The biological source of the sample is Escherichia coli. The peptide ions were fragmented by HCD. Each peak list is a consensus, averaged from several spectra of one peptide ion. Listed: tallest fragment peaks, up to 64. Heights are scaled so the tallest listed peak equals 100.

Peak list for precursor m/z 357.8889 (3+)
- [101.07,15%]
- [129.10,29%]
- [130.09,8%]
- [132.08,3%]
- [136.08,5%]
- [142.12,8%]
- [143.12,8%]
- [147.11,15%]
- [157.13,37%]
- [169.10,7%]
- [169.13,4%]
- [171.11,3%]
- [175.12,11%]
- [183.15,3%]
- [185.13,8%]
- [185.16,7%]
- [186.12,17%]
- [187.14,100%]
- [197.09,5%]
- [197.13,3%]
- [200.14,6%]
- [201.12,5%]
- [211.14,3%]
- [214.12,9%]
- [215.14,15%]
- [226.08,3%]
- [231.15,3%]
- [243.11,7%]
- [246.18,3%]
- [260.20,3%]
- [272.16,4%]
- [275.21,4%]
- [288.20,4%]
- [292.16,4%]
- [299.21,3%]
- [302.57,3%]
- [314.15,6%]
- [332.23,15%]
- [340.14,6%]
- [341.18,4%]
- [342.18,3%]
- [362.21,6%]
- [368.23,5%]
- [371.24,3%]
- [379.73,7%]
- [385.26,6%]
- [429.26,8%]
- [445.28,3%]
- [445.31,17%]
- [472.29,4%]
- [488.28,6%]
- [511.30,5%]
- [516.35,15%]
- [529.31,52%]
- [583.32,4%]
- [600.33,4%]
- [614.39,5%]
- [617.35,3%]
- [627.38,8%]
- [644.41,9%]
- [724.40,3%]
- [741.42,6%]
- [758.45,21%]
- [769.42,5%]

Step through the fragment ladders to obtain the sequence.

The precursor is at m/z 357.8889, its charge is 3+, and its neutral mass is 1070.645 Da.

The y series goes from the C-terminus, and its starting value is water plus a proton (19.018):
y1 147.11: +128.09 = K
y2 275.21: +128.10 = K
y3 332.23: +57.02 = G
y4 445.31: +113.08 = L/I
y5 516.35: +71.04 = A
y6 644.41: +128.06 = Q
y7 758.45: +114.04 = N
Step from the last y ion to MH+: 313.20 = a stretch of undetermined residues

Together the steps give [gap 313.20]NQALGKK, with each open stretch written as its mass. L is written for L/I.

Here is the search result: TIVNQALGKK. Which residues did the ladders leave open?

313.20 = TIV (calculated 313.200)
Peptide mass: 1070.645 Da (calculated).

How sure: firm
Fragment matches:
- 101.07: Imm-Q
- 129.10: y1-H2O
- 130.09: y1-NH3
- 143.12: internal LG-CO
- 147.11: y1
- 157.13: internal AL-CO
- 171.11: internal LG
- 185.13: internal AL
- 186.12: internal GK
- 187.14: a2
- 197.13: b2-H2O
- 214.12: internal VN
- 215.14: b2
- 243.11: internal NQ
- 275.21: y2
- 299.21: internal LGK
- 314.15: internal NQA
- 332.23: y3
- 342.18: internal VNQ
- 379.73: y7 2+
- 429.26: y8 2+
- 445.31: y4
- 516.35: y5
- 627.38: y6-NH3
- 644.41: y6
- 741.42: y7-NH3
- 758.45: y7